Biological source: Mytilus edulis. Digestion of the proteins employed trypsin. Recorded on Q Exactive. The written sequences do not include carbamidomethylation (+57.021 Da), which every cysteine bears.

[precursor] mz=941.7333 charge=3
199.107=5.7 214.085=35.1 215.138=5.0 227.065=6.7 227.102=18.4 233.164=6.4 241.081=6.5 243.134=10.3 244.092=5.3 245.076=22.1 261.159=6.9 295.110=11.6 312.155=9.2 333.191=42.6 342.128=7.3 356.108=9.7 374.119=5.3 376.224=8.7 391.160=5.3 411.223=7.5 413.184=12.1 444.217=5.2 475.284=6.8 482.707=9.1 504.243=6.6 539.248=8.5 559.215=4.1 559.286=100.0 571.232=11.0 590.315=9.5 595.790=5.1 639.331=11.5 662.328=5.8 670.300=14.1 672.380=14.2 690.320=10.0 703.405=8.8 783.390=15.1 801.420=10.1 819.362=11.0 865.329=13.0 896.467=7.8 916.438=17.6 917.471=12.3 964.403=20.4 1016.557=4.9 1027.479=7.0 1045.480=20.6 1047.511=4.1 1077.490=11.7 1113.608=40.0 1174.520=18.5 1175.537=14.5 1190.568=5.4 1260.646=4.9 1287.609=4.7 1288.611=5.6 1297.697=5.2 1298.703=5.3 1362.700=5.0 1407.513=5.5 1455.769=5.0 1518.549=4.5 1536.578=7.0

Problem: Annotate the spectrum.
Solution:
199.11,PE-28 internal
215.14,EL-28 internal
227.07,ED-18 internal
227.10,PE internal
233.16,a2
243.13,EL internal
244.09,DQ internal
245.08,ED internal
261.16,b2
333.19,y2
356.11,EDE-18 internal
374.12,EDE internal
391.16,FDQ internal
413.18,PEW internal
444.22,y3-18
504.24,b4
559.22,DQWE internal
559.29,y4
662.33,a5
690.32,b5
783.39,y6-18
801.42,y6
819.36,b6
916.44,y7
1027.48,y8-18
1045.48,y8
1174.52,y9
1287.61,y10
1288.61,y10 iso1
1407.51,b11
1518.55,b12-18
1536.58,b12

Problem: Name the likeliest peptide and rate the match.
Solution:
  LFDQWEDNDEDELEEDELPEWK | confident

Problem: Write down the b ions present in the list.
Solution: b2, b4, b5, b6, b11 and b12.